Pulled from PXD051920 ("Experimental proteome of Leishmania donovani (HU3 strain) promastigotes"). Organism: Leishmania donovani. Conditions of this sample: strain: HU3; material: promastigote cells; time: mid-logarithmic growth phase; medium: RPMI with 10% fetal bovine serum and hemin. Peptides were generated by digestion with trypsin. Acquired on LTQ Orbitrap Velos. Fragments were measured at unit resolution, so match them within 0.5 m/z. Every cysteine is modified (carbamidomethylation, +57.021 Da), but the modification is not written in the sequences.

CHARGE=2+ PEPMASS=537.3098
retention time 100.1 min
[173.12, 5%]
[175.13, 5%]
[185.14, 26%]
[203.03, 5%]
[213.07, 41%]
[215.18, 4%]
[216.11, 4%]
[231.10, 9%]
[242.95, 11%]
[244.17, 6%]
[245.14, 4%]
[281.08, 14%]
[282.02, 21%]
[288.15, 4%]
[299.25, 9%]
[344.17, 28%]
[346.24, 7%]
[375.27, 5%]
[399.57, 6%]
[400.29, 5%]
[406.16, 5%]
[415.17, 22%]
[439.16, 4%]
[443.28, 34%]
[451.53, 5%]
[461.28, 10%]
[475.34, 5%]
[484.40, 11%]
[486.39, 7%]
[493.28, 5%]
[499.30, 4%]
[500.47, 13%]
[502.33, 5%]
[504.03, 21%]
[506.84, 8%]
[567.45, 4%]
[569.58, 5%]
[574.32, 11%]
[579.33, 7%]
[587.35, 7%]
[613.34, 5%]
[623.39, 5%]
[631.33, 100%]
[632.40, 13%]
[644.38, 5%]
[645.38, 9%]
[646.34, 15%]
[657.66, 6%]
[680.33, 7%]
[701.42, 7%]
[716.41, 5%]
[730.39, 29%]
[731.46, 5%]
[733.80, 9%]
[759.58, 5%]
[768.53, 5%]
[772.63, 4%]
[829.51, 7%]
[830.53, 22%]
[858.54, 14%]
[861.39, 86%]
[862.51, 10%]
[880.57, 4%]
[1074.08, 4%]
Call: IVMVGLDAAGK - confident, 99%
Monoisotopic mass: 1072.5951 Da
Error: +9.3 ppm
Matched intensity: 54%
Measured neutral mass: 1072.605 Da
Stretches of unproven order: I1-V2, A8-K11
Peak labels: 185.14: a2 | 213.07: b2 | 231.10: y5 2+ | 344.17: b3 | 346.24: y4 | 415.17: a4 | 443.28: b4 | 461.28: y5 | 574.32: y6 | 631.33: y7 | 632.40: y7 13C | 730.39: y8 | 731.46: y8 13C | 861.39: y9 | 862.51: y9 13C